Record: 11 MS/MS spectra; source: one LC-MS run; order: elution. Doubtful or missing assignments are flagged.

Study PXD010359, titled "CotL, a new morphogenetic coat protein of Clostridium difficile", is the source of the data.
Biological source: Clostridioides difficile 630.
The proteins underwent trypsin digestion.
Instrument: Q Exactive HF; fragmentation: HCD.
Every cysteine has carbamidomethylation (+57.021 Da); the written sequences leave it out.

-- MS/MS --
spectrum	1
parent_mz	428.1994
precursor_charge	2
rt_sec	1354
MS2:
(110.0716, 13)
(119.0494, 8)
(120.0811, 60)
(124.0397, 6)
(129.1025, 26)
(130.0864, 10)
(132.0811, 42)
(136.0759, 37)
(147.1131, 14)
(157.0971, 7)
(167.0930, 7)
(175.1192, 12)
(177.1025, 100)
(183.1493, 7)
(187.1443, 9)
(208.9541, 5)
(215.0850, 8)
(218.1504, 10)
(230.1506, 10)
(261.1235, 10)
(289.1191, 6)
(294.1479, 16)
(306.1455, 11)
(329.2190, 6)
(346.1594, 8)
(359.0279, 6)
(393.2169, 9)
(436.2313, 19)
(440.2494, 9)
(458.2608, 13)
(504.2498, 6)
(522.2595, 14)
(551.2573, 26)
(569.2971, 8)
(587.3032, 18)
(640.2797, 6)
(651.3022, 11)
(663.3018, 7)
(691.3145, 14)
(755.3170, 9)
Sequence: EADFVM[Oxidation]K - high
Monoisotopic mass: 854.3844 Da
Protein: Phosphate butyryltransferase (Phosphotransbutyrylase) (ptb1, Q189Q9)
Organism: Clostridioides difficile
Peak labels: 147.1131 [y1]; 294.1479 [y2]; 393.2169 [y3]; 129.1025 [y1-H2O]; 130.0864 [y1-NH3]; 230.1506 [y2-CH4SO]; 329.2190 [y3-CH4SO]; 120.0811 [imm(F)]

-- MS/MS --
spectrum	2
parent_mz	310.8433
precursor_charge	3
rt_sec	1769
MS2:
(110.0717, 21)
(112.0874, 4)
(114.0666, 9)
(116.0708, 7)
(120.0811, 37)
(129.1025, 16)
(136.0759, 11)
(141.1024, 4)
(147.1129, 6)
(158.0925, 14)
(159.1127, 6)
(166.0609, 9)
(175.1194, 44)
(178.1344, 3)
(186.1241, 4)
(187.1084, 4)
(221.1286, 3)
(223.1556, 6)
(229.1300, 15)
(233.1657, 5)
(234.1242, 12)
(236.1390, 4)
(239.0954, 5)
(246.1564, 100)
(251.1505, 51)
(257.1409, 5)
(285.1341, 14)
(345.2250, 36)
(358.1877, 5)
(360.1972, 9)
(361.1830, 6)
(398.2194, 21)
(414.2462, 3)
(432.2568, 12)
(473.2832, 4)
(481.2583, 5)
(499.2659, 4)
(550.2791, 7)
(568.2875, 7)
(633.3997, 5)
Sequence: LHFTSVAR - very high
Monoisotopic mass: 929.5083 Da
Protein: Peptidase, M24 family (CD630_22610, Q185D0)
Organism: Clostridioides difficile
Peak labels: 175.1194 [y1]; 246.1564 [y2]; 345.2250 [y3]; 432.2568 [y4]; 251.1505 [b2]; 398.2194 [b3]; 499.2659 [b4]; 158.0925 [y1-NH3]; 229.1300 [y2-NH3]; 414.2462 [y4-H2O]; 481.2583 [b4-H2O]; 568.2875 [b5-H2O]; 223.1556 [a2]; 159.1127 [int. SV-CO]; 187.1084 [int. SV]; 257.1409 [int. HF-CO]; 285.1341 [int. HF]; 110.0717 [imm(H)]; 112.0874 [imm(R-NH3)]; 120.0811 [imm(F)]

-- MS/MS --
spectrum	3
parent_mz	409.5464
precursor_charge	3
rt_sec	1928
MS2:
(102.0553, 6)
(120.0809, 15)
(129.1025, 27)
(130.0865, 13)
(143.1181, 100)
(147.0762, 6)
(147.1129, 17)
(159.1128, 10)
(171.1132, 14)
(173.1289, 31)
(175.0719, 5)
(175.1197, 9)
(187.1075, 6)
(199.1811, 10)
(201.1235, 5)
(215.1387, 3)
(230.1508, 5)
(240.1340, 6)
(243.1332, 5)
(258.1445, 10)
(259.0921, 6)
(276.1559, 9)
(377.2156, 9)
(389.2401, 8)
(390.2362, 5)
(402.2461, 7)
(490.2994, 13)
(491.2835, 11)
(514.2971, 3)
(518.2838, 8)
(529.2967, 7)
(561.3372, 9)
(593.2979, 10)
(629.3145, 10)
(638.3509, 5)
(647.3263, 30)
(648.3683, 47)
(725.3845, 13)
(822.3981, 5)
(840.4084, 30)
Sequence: VSSIDSFTKDK - very high
Monoisotopic mass: 1225.6190 Da
Protein: Homoserine dehydrogenase (hom2, Q186D4)
Organism: Clostridioides difficile
Peak labels: 147.1129 [y1]; 390.2362 [y3]; 491.2835 [y4]; 638.3509 [y5]; 725.3845 [y6]; 840.4084 [y7]; 187.1075 [b2]; 129.1025 [y1-H2O]; 130.0865 [y1-NH3]; 822.3981 [y7-H2O]; 159.1128 [a2]; 120.0809 [imm(F)]
Probable second peptide in the scan: GISALTTR/2 at m/z 409.74, with 171.1132 [b2]; 175.1197 [y1]; 258.1445 [b3]; 377.2156 [y3]; 490.2994 [y4]; 561.3372 [y5]; 648.3683 [y6]

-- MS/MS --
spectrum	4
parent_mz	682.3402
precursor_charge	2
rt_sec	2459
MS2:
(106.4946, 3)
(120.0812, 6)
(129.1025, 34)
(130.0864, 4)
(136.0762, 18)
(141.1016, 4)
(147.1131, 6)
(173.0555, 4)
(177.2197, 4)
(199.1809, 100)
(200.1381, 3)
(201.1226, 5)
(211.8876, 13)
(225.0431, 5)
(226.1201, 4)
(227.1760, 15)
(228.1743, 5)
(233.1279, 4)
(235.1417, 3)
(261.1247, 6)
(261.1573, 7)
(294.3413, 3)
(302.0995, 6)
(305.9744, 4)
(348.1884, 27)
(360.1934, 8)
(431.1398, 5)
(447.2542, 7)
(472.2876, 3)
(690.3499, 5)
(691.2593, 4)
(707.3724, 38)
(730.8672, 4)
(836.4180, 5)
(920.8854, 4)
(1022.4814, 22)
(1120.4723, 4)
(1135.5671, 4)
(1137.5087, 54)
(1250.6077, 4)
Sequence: LIDGEEPYVSNK - very high
Monoisotopic mass: 1362.6667 Da
Protein: DNA-directed RNA polymerase subunit omega (rpoZ, Q182S6)
Organism: Clostridioides difficile
Peak labels: 147.1131 [y1]; 261.1573 [y2]; 348.1884 [y3]; 447.2542 [y4]; 707.3724 [y6]; 836.4180 [y7]; 1022.4814 [y9]; 1137.5087 [y10]; 227.1760 [b2]; 129.1025 [y1-H2O]; 130.0864 [y1-NH3]; 690.3499 [y6-NH3]; 1120.4723 [y10-NH3]; 199.1809 [a2]; 173.0555 [int. DG]; 233.1279 [int. PY-CO]; 261.1247 [int. PY]; 302.0995 [int. DGE]; 360.1934 [int. PYV]; 431.1398 [int. DGEE]; 136.0762 [imm(Y)]

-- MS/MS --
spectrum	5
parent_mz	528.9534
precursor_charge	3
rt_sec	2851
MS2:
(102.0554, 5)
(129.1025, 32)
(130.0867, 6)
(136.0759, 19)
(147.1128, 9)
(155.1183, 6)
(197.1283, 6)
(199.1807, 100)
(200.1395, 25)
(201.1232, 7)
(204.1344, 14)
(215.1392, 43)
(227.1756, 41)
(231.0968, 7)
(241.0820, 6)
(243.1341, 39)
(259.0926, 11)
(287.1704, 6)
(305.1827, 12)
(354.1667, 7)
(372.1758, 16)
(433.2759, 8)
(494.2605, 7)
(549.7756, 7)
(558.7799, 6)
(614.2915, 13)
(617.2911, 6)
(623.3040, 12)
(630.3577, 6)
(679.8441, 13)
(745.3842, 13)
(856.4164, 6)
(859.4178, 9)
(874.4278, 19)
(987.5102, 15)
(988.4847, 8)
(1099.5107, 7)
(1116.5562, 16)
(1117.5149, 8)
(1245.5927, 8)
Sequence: LILQPM[Oxidation]QAQEELR - moderate
Peak labels: 745.3842 [y6]; 1117.5149 [y9]; 1245.5927 [y10]; 623.3040 [y10^2+]; 679.8441 [y11^2+]; 227.1756 [b2]; 856.4164 [y7-NH3]; 1099.5107 [y9-H2O]; 614.2915 [y10-H2O^2+]; 199.1807 [a2]; 354.1667 [int. EEL-H2O]; 372.1758 [int. EEL]; 102.0554 [imm(E)]

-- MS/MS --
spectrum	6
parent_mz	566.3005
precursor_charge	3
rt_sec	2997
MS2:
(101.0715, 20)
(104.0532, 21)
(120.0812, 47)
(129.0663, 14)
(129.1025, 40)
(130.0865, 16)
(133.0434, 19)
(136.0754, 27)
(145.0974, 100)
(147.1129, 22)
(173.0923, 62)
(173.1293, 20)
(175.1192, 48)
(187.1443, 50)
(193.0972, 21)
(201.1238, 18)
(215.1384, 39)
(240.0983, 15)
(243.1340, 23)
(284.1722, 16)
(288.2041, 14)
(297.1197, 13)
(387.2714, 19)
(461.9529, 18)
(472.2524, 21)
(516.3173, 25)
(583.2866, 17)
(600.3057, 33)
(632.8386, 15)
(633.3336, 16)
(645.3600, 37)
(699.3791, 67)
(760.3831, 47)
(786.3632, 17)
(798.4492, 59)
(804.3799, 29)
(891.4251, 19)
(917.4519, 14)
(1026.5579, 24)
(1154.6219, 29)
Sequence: TALEQGADIVVQSTHK - very high
Monoisotopic mass: 1695.8792 Da
Protein: Arginine decarboxylase (CD630_35510, Q181F1)
Organism: Clostridioides difficile
Peak labels: 147.1129 [y1]; 284.1722 [y2]; 472.2524 [y4]; 699.3791 [y6]; 798.4492 [y7]; 1026.5579 [y9]; 1154.6219 [y11]; 173.0923 [b2]; 600.3057 [b6]; 786.3632 [b8]; 129.1025 [y1-H2O]; 130.0865 [y1-NH3]; 583.2866 [y5-NH3]; 632.8386 [y12-H2O^2+]; 633.3336 [y12-NH3^2+]; 145.0974 [a2]; 129.0663 [int. GA]; 215.1384 [int. LE-CO]; 243.1340 [int. LE]; 101.0715 [imm(Q)]
Probable second peptide in the scan: KSLEVSCMDEEVIR/3 at m/z 565.61, with 175.1192 [y1]; 288.2041 [y2]; 387.2714 [y3]; 516.3173 [y4]; 645.3600 [y5]; 760.3831 [y6]; 891.4251 [y7]

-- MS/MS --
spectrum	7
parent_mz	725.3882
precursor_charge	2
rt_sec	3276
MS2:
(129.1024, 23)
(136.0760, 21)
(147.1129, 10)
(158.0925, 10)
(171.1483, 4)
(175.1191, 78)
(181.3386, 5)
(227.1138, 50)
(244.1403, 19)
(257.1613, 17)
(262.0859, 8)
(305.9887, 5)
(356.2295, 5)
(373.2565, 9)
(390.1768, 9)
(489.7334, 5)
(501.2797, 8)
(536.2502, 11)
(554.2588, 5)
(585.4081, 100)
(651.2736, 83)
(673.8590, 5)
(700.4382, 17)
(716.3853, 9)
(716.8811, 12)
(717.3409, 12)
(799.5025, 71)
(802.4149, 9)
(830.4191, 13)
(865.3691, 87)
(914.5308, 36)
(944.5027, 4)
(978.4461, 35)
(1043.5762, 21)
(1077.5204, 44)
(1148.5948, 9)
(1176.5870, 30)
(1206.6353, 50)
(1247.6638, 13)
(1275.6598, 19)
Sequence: SRYEDVDLVVVR - very high
Monoisotopic mass: 1448.7623 Da
Protein: Isocitrate dehydrogenase NAD-dependent (icd, Q18A33)
Organism: Clostridioides difficile
Peak labels: 175.1191 [y1]; 373.2565 [y3]; 585.4081 [y5]; 700.4382 [y6]; 799.5025 [y7]; 914.5308 [y8]; 1043.5762 [y9]; 1206.6353 [y10]; 244.1403 [b2]; 536.2502 [b4]; 651.2736 [b5]; 865.3691 [b7]; 978.4461 [b8]; 489.7334 [b8^2+]; 1077.5204 [b9]; 1176.5870 [b10]; 1275.6598 [b11]; 158.0925 [y1-NH3]; 257.1613 [y2-NH3]; 356.2295 [y3-NH3]; 227.1138 [b2-NH3]; 390.1768 [b3-NH3]; 1148.5948 [a10]; 1247.6638 [a11]; 716.3853 [parent-H2O^2+]; 716.8811 [parent-NH3^2+]; 136.0760 [imm(Y)]

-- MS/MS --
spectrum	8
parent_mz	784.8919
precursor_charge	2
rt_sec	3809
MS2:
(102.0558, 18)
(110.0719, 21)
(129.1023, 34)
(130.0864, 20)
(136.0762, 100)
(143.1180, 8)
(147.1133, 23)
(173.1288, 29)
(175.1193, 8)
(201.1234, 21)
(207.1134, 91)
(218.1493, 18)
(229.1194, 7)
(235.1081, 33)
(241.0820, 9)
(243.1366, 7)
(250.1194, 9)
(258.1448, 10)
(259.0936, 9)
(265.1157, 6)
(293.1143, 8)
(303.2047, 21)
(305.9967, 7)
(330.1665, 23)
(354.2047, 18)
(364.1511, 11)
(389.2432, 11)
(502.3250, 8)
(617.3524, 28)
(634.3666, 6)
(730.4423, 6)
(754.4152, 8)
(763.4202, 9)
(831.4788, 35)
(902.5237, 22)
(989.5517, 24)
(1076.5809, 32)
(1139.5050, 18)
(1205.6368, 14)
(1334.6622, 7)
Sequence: AYEESSATIDILEK - very high
Monoisotopic mass: 1567.7617 Da
Protein: Stage II sporulation protein (spoIIE, Q180Y8)
Organism: Clostridioides difficile
Peak labels: 147.1133 [y1]; 389.2432 [y3]; 502.3250 [y4]; 617.3524 [y5]; 730.4423 [y6]; 831.4788 [y7]; 902.5237 [y8]; 989.5517 [y9]; 1076.5809 [y10]; 1205.6368 [y11]; 1334.6622 [y12]; 235.1081 [b2]; 364.1511 [b3]; 129.1023 [y1-H2O]; 130.0864 [y1-NH3]; 258.1448 [y2-H2O]; 207.1134 [a2]; 201.1234 [int. ID-CO]; 229.1194 [int. ID]; 241.0820 [int. EE-H2O]; 243.1366 [int. LE]; 259.0936 [int. EE]; 293.1143 [int. YE]; 330.1665 [int. TID]; 102.0558 [imm(E)]; 136.0762 [imm(Y)]

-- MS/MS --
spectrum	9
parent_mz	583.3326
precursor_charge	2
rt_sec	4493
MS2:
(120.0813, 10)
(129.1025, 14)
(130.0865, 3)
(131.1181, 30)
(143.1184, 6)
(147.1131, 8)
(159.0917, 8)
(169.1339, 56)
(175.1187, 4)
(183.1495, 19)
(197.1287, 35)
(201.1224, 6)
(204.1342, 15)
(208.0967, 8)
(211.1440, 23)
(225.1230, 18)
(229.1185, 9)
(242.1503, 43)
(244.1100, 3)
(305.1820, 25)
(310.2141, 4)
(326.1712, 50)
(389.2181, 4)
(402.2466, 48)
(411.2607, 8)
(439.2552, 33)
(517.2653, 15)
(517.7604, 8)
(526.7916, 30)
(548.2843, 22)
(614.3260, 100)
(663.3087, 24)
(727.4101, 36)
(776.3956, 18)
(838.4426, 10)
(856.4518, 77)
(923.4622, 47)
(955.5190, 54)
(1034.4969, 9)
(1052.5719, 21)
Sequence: IPVELPDLGGR - very high
Monoisotopic mass: 1164.6503 Da
Protein: ATP-dependent zinc metalloprotease FtsH (ftsH1, Q187D7)
Organism: Clostridioides difficile
Peak labels: 175.1187 [y1]; 402.2466 [y4]; 614.3260 [y6]; 727.4101 [y7]; 856.4518 [y8]; 955.5190 [y9]; 1052.5719 [y10]; 526.7916 [y10^2+]; 211.1440 [b2]; 310.2141 [b3]; 439.2552 [b4]; 838.4426 [y8-H2O]; 183.1495 [a2]; 411.2607 [a4]; 169.1339 [int. PV-CO]; 197.1287 [int. PV]; 201.1224 [int. VE-CO]; 229.1185 [int. VE]; 326.1712 [int. PVE]
Probable second peptide in the scan: IQFLDGWTGK/2 at m/z 582.81, with 147.1131 [y1]; 204.1342 [y2]; 242.1503 [b2]; 305.1820 [y3]; 389.2181 [b3]; 548.2843 [y5]; 663.3087 [y6]; 776.3956 [y7]; 923.4622 [y8]

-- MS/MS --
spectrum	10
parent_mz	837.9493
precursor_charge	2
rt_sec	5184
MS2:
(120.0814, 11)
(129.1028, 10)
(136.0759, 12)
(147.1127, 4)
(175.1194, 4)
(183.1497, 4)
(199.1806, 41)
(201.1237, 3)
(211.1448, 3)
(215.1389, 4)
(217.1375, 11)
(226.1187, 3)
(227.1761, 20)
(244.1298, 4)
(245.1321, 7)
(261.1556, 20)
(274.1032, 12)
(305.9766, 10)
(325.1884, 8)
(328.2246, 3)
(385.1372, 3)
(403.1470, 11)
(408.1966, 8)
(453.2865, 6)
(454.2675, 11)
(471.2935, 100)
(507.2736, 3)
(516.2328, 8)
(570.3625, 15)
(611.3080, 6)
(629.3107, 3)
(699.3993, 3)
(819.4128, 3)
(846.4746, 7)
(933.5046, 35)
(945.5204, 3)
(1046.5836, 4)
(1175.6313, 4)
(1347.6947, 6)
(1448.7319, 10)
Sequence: LLTGDEISFEVPLNK - very high
Monoisotopic mass: 1673.8876 Da
Protein: Uncharacterized protein (CD630_05900, Q189D3)
Organism: Clostridioides difficile
Peak labels: 147.1127 [y1]; 261.1556 [y2]; 471.2935 [y4]; 570.3625 [y5]; 699.3993 [y6]; 846.4746 [y7]; 933.5046 [y8]; 1046.5836 [y9]; 1175.6313 [y10]; 1347.6947 [y12]; 1448.7319 [y13]; 227.1761 [b2]; 328.2246 [b3]; 629.3107 [b6]; 129.1028 [y1-H2O]; 244.1298 [y2-NH3]; 454.2675 [y4-NH3]; 611.3080 [b6-H2O]; 199.1806 [a2]; 183.1497 [int. PL-CO]; 201.1237 [int. IS]; 211.1448 [int. PL]; 215.1389 [int. LT]; 274.1032 [int. TGD]; 325.1884 [int. PLN]; 403.1470 [int. TGDE]; 120.0814 [imm(F)]

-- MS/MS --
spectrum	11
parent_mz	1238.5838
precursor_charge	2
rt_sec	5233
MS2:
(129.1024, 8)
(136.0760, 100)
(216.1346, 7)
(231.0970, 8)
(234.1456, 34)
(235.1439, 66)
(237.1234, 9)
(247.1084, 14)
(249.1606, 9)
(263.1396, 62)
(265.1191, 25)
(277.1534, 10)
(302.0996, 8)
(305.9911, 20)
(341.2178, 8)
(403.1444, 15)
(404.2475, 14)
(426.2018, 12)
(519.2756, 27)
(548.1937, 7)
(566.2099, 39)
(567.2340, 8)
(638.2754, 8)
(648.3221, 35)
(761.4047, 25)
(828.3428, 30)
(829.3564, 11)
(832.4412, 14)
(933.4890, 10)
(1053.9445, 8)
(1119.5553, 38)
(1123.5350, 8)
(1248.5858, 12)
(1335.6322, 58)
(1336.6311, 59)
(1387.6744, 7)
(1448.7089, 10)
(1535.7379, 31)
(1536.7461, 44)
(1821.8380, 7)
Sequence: YVYTEGDISISEGETALEDAVSK - very high
Monoisotopic mass: 2475.1541 Da
Protein: Putative competence-damage inducible protein (cinA, Q18BS8)
Organism: Clostridioides difficile
Peak labels: 234.1456 [y2]; 404.2475 [y4]; 519.2756 [y5]; 648.3221 [y6]; 761.4047 [y7]; 832.4412 [y8]; 933.4890 [y9]; 1119.5553 [y11]; 1248.5858 [y12]; 1335.6322 [y13]; 1448.7089 [y14]; 1535.7379 [y15]; 263.1396 [b2]; 426.2018 [b3]; 828.3428 [b7]; 129.1024 [y1-H2O]; 216.1346 [y2-H2O]; 638.2754 [b5-H2O]; 1123.5350 [b10-H2O]; 235.1439 [a2]; 231.0970 [int. TE]; 237.1234 [int. YT-CO]; 247.1084 [int. YT-H2O]; 265.1191 [int. YT]; 302.0996 [int. EGD]; 403.1444 [int. TEGD]; 136.0760 [imm(Y)]; 1336.6311 [y13 iso1]; 1536.7461 [y15 iso1]